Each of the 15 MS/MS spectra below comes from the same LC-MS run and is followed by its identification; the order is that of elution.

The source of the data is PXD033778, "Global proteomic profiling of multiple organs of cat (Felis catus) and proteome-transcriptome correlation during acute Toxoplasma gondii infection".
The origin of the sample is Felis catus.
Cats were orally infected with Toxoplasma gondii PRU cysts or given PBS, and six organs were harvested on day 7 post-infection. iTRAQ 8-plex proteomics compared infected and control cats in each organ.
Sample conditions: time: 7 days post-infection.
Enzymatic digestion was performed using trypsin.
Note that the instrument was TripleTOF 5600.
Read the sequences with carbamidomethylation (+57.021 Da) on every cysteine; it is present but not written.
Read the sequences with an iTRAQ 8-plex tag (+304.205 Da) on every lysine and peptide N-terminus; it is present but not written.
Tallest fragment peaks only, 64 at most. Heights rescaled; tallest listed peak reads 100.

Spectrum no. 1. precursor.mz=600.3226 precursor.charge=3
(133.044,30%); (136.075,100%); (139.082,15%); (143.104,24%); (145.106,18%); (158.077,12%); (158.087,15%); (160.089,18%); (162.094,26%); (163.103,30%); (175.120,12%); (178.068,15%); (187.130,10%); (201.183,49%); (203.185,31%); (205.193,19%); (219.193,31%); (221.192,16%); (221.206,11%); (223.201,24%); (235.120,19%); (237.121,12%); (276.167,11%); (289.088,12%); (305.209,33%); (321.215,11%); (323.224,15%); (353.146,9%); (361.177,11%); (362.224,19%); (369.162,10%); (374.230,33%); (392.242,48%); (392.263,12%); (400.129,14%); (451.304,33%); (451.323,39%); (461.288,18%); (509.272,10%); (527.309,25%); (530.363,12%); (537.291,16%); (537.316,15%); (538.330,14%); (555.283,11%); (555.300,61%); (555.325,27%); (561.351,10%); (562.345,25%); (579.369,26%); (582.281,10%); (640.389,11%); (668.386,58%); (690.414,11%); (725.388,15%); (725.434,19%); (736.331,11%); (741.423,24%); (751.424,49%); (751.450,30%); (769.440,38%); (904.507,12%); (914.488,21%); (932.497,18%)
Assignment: SYLTYCQQK
Estimated confidence: near certain
Peak assignments: 136.08 imm Y; 305.21 cleaved tag; 392.24 b1; 451.32 y1; 527.31 a2; 537.29 b2-H2O; 555.30 b2; 562.35 y2-NH3; 579.37 y2; 640.39 a3; 668.39 b3; 690.41 y3-NH3; 751.42 b4-H2O; 769.44 b4; 904.51 a5; 914.49 b5-H2O; 932.50 b5

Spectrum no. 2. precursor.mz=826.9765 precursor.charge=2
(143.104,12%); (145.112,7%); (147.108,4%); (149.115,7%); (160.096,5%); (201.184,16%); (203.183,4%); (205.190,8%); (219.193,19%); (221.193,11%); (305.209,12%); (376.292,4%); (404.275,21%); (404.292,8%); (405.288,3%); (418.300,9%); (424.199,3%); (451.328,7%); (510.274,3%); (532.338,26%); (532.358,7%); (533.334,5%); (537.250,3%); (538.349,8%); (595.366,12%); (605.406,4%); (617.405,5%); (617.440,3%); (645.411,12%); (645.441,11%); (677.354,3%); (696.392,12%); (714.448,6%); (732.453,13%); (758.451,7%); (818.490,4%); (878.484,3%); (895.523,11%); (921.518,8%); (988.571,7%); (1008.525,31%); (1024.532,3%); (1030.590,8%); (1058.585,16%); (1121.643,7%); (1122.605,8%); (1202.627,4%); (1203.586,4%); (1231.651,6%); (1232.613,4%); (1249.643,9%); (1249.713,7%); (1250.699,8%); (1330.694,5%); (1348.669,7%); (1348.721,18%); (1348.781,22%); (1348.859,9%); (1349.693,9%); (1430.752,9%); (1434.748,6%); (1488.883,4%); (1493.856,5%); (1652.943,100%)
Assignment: VQISYYGSK
Estimated confidence: near certain
Peak assignments: 305.21 cleaved tag; 376.29 a1; 404.28 b1; 532.34 b2; 538.35 y2; 595.37 y3; 617.44 a3; 645.41 b3; 714.45 b4-H2O; 732.45 b4; 878.48 b5-NH3; 895.52 b5; 1008.53 y6; 1058.59 b6; 1202.63 b8; 1231.65 y8-H2O; 1652.94 prec

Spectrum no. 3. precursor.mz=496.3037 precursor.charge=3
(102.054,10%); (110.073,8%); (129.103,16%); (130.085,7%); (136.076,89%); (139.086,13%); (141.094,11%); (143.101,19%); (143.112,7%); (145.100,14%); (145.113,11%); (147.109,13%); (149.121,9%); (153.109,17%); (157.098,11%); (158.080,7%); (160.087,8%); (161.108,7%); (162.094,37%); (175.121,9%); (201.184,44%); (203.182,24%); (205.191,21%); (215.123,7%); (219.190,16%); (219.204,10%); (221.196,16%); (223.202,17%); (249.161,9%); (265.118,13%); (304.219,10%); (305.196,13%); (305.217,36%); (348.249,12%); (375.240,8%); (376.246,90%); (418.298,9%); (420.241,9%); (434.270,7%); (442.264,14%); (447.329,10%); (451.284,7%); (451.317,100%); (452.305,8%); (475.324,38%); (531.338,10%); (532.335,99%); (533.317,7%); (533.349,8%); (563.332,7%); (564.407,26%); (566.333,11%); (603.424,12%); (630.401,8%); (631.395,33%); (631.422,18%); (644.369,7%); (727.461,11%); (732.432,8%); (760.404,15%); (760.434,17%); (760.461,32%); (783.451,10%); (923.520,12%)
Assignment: AVGVEYIK
Estimated confidence: near certain
Peak assignments: 102.05 imm E; 129.10 VG-CO internal; 136.08 imm Y; 157.10 VG internal; 348.25 a1; 376.25 b1; 420.24 y4-NH3 2+; 447.33 a2; 451.32 y1; 475.32 b2; 532.34 b3; 564.41 y2; 727.46 y3; 760.46 b5; 923.52 b6

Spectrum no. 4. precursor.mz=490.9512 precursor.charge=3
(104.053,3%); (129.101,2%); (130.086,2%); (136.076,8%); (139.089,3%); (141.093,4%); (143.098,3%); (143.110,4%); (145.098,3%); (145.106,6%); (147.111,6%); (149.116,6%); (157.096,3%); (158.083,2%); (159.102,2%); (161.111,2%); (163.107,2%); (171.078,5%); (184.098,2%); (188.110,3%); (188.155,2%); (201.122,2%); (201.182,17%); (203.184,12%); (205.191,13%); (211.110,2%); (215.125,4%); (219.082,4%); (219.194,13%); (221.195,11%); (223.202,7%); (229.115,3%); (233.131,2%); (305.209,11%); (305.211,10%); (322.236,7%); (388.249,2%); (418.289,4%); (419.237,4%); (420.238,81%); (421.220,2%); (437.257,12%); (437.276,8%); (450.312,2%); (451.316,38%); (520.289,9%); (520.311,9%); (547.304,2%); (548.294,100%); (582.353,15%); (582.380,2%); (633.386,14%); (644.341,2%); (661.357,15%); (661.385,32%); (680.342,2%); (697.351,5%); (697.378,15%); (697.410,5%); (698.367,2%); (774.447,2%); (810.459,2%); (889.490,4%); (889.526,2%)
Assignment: DQLIDMK
Estimated confidence: near certain
Peak assignments: 104.05 imm M; 201.12 ID-CO internal; 229.12 ID internal; 305.21 cleaved tag; 420.24 b1; 451.32 y1; 548.29 b2; 582.35 y2; 633.39 a3; 644.34 b3-NH3; 661.39 b3; 697.38 y3; 810.46 y4; 889.49 b5

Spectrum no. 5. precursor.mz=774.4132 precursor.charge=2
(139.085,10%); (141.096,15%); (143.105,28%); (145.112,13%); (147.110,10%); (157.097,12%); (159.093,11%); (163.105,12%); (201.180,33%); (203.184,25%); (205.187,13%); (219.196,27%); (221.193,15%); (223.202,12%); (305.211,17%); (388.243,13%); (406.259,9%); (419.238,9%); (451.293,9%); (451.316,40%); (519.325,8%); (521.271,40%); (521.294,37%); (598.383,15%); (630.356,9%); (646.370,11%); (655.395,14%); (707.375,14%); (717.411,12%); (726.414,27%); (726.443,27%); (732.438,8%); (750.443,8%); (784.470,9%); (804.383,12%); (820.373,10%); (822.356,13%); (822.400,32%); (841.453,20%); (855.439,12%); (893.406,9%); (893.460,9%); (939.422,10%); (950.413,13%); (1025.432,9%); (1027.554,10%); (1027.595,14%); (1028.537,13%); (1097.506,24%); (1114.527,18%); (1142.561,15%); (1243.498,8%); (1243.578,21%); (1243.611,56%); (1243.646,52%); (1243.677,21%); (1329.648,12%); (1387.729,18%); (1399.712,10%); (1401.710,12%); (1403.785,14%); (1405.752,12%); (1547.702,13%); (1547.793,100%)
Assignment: TDWDAGFK
Estimated confidence: near certain
Peak assignments: 159.09 imm W; 305.21 cleaved tag; 406.26 b1; 451.32 y1; 521.29 b2; 598.38 y2; 707.38 b3; 726.44 y4; 804.38 b4-H2O; 822.40 b4; 1027.55 y6; 1097.51 b7; 1142.56 y7

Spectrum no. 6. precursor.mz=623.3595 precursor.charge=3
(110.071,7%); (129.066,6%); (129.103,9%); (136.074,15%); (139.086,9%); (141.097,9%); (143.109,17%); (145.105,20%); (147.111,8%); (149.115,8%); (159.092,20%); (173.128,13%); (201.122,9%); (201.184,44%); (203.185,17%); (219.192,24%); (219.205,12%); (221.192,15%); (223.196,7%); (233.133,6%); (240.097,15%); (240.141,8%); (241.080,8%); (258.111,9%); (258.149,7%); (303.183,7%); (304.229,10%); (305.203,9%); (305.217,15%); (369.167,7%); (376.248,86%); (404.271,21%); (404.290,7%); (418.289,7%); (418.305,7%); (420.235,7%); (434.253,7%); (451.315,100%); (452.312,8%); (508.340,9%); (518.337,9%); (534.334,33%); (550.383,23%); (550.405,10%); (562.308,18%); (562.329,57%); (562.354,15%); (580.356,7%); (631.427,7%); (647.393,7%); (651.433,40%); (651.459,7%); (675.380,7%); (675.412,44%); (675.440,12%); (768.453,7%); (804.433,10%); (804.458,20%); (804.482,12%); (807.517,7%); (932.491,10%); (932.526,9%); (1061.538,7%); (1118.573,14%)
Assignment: AWIEQEGVTVK
Estimated confidence: near certain
Peak assignments: 159.09 imm W; 173.13 VT-CO internal; 201.12 VT internal; 376.25 b1; 404.27 y5 2+; 451.32 y1; 534.33 a2; 550.38 y2; 562.33 b2; 651.43 y3; 675.41 b3; 804.46 b4; 807.52 y5; 932.53 b5; 1061.54 b6; 1118.57 b7

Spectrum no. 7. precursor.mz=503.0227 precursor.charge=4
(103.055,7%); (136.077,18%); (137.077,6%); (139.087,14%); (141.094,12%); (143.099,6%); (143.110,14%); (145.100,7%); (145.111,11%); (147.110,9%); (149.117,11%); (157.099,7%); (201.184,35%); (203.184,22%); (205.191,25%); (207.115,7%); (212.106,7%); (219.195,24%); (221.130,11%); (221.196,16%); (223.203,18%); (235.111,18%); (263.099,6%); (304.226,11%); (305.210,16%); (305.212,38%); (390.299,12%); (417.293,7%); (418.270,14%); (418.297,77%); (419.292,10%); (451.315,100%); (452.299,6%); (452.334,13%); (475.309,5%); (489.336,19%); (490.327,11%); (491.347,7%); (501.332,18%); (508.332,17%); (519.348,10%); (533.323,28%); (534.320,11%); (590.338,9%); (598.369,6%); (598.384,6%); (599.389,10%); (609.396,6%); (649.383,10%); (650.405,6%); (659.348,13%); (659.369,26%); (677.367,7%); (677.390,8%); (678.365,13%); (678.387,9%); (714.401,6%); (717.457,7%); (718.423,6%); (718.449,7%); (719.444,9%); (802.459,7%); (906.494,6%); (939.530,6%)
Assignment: LTFDSSFSPNTGK
Estimated confidence: very likely
Peak assignments: 305.21 cleaved tag; 390.30 a1; 418.30 b1; 451.32 y1; 490.33 y2-H2O; 491.35 a2; 501.33 b2-H2O; 508.33 y2; 519.35 b2; 609.40 y3; 802.46 y5-H2O

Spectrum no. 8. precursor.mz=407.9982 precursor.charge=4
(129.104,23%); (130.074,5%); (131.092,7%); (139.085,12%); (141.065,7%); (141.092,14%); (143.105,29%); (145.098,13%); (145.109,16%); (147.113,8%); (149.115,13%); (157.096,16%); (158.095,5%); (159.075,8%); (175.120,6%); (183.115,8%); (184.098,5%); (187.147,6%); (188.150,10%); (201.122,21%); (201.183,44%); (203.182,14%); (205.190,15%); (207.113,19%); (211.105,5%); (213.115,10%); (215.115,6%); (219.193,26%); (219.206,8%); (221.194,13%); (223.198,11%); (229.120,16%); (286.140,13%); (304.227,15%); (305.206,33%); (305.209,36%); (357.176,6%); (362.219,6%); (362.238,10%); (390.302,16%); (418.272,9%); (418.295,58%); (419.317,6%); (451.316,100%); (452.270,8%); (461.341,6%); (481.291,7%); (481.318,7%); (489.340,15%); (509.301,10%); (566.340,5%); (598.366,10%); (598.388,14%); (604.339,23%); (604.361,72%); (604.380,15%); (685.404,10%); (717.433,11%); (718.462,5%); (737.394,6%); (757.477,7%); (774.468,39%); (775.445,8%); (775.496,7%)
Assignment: IADLGVASFK
Estimated confidence: near certain
Peak assignments: 286.14 DLG internal; 357.18 ADLG internal; 390.30 a1; 418.30 b1; 451.32 y1; 461.34 a2; 489.34 b2; 598.39 y2; 604.36 b3; 717.43 b4; 774.47 b5

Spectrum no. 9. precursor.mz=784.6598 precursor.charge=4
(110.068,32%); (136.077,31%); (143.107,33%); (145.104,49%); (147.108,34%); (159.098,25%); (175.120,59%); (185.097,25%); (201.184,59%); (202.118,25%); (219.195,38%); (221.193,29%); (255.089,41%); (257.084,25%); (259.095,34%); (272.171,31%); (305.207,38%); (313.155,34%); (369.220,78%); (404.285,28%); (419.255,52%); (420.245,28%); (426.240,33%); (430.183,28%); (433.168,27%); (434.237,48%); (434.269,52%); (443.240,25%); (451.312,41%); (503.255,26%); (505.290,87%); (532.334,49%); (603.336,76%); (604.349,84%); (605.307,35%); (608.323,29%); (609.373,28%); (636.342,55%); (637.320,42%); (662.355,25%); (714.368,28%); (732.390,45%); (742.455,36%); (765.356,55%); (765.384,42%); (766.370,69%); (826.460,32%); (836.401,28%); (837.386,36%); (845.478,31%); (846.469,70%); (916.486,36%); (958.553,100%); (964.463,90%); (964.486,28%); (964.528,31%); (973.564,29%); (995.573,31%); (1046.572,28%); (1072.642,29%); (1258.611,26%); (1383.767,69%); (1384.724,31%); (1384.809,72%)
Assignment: EAMEAQIQNFGQTPSQLLIEPHPPR
Estimated confidence: near certain
Peak assignments: 175.12 y1; 272.17 y2; 369.22 y3; 505.29 b2; 603.34 y5; 636.34 b3; 714.37 y6-H2O; 732.39 y6; 765.38 b4; 826.46 y15-H2O 2+; 836.40 b5; 845.48 y7; 958.55 y8; 964.46 b6; 1383.77 y12

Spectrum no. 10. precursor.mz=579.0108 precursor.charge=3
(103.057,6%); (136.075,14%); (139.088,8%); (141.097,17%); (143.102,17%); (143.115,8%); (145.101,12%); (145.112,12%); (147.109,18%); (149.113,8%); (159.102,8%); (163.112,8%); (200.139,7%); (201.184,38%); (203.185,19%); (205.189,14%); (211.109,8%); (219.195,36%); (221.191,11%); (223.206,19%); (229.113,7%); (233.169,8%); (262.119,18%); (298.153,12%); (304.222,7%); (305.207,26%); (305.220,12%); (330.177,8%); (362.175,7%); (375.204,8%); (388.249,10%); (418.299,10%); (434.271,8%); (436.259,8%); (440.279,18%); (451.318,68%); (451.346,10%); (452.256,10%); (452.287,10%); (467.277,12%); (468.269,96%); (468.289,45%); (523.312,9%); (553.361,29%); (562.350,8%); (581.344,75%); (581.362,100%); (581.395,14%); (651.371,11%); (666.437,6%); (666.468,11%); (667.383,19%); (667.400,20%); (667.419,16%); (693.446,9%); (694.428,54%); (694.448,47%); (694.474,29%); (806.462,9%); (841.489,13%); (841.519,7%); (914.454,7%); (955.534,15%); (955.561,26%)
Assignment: YLLFNLSEK
Estimated confidence: near certain
Peak assignments: 136.08 imm Y; 375.20 LFN internal; 440.28 a1; 451.32 y1; 553.36 a2; 562.35 y2-H2O; 581.36 b2; 667.40 y3; 694.45 b3; 841.52 b4; 955.56 b5

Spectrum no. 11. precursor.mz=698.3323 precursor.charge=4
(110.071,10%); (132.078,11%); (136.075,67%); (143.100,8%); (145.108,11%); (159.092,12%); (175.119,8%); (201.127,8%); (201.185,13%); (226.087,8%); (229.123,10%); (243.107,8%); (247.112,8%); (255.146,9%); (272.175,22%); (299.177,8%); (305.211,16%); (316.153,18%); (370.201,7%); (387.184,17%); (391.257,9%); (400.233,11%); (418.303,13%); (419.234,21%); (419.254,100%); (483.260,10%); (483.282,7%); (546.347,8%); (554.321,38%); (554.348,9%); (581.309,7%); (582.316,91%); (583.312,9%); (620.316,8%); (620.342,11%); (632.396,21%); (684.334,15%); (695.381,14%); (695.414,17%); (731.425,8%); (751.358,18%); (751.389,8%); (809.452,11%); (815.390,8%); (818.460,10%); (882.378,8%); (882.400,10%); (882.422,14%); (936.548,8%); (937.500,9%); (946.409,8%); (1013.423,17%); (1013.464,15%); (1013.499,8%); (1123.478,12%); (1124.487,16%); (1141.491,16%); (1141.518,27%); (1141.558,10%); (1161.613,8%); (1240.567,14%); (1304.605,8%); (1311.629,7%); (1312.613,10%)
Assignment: NYINQYSDIAVQMMMHM[+15.9949]QPR
Estimated confidence: very likely
Peak assignments: 110.07 imm H; 136.08 imm Y; 175.12 y1; 255.15 y2-NH3; 272.18 y2; 316.15 SDI internal; 391.26 a1; 400.23 y3; 419.25 b1; 554.32 a2; 582.32 b2; 684.33 y5; 695.41 b3; 809.45 b4; 937.50 b5; 946.41 y7; 1141.52 y9-CH4SO; 1304.61 y10

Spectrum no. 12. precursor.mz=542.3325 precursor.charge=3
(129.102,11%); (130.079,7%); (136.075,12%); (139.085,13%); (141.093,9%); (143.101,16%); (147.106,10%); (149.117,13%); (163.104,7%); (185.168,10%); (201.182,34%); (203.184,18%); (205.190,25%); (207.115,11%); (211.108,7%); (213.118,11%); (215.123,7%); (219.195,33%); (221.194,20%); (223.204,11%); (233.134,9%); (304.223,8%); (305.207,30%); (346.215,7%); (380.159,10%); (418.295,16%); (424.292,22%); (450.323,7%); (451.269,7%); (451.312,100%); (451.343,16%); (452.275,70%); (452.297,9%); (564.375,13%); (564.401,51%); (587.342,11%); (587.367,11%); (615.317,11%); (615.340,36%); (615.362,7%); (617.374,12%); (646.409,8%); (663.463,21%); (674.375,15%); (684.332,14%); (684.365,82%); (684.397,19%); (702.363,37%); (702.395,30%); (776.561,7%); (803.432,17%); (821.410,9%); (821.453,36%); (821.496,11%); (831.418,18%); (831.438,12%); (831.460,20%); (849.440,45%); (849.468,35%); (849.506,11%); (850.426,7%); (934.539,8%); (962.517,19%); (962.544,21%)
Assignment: FYSFLVLK
Estimated confidence: near certain
Peak assignments: 136.08 imm Y; 305.21 cleaved tag; 424.29 a1; 451.31 y1; 452.28 b1; 564.40 y2; 587.34 a2; 587.37 y7 2+; 615.34 b2; 663.46 y3; 674.38 a3; 684.37 b3-H2O; 702.36 b3; 776.56 y4; 831.44 b4-H2O; 849.44 b4; 962.52 b5

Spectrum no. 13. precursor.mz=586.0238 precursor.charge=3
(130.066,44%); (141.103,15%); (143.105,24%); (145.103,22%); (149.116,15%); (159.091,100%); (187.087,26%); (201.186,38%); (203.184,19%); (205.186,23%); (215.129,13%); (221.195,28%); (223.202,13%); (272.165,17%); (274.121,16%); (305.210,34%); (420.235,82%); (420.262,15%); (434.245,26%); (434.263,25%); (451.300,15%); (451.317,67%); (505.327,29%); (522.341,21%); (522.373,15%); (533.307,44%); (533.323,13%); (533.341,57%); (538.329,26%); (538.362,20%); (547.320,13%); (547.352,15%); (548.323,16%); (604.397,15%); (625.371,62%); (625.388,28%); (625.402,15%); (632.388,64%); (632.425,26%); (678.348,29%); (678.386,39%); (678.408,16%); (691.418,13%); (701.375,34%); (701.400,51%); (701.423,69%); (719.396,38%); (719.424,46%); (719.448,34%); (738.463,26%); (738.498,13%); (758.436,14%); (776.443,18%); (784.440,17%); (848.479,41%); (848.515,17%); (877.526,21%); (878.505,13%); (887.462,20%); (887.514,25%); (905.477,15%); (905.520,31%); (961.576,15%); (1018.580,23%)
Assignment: DLVSWILSSK
Estimated confidence: very likely
Peak assignments: 159.09 imm W; 305.21 cleaved tag; 420.24 b1; 451.32 y1; 505.33 a2; 533.32 b2; 604.40 a3; 625.39 y3; 632.39 b3; 701.42 b4-H2O; 719.42 b4; 738.46 y4; 905.52 b5; 1018.58 b6

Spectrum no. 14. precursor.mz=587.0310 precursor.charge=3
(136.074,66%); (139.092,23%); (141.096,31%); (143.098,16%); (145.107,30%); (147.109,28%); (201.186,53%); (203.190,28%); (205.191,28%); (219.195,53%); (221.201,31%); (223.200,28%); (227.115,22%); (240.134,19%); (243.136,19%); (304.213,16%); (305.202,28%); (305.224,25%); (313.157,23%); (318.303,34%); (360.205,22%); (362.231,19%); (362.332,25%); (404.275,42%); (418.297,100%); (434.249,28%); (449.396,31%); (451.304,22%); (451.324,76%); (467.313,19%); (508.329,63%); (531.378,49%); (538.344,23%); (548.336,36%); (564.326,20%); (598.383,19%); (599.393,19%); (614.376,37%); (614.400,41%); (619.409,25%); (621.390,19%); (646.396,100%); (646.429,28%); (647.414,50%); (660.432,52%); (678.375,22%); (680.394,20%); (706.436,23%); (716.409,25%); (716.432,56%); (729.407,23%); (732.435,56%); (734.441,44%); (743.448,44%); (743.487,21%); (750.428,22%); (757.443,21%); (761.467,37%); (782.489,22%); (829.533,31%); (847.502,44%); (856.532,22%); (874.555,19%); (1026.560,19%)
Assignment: ILETLYTLGK
Estimated confidence: near certain
Peak assignments: 136.07 imm Y; 418.30 b1; 451.32 y1; 531.38 b2; 660.43 b3; 743.45 b4-H2O; 761.47 b4; 856.53 b5-H2O; 874.56 b5

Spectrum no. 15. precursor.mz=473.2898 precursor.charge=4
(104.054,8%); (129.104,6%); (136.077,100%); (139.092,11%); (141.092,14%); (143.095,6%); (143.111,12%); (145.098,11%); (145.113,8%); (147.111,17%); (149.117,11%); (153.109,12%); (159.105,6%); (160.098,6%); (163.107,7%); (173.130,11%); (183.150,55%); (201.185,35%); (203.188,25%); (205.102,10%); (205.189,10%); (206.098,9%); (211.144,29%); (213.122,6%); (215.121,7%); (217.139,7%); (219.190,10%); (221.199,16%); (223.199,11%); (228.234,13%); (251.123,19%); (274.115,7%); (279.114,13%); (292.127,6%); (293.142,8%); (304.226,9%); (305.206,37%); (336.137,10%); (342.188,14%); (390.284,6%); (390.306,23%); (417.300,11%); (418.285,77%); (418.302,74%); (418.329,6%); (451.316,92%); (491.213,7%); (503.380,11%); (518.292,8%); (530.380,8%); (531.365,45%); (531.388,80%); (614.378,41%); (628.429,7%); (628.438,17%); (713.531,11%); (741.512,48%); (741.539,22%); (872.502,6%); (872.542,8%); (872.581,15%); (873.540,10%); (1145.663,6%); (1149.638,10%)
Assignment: ILPIMFGSLYK
Estimated confidence: near certain
Peak assignments: 104.05 imm M; 136.08 imm Y; 183.15 LP-CO internal; 211.14 LP internal; 251.12 MF-CO internal; 279.11 MF internal; 336.14 MFG internal; 342.19 PIM internal; 390.31 a1; 418.30 b1; 451.32 y1; 503.38 a2; 531.39 b2; 614.38 y2; 628.44 b3; 741.51 b4; 872.54 b5; 1145.66 b8-H2O; 1149.64 y7